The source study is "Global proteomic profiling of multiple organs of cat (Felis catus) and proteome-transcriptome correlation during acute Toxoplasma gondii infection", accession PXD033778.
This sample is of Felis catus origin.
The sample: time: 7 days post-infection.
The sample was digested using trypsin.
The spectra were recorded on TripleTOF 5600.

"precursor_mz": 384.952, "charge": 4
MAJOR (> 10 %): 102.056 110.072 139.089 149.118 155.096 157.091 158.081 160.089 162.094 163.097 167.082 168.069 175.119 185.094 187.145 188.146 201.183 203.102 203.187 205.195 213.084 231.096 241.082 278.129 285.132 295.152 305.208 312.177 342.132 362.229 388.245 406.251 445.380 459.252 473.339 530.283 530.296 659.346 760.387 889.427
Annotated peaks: 175.119 -> y(1) +R; 312.177 -> y(2) +H; 459.252 -> y(3) +F; 530.283 -> y(4) +A; 760.387 -> y(6) +TE; 889.427 -> y(7) +E; 295.152 -> y(2)-NH3; 102.056 -> Imm-E; 110.072 -> Imm-H
Peptide: [iTRAQ8plex]-TLEETEAFHR (confidence 0.99)
Modifications: an iTRAQ 8-plex tag on the N-terminus
Calculated mass: 1535.7887 Da
Matched intensity: 30%
Bond coverage: 6 of 9
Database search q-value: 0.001
Precursor neutral mass: 1535.779 Da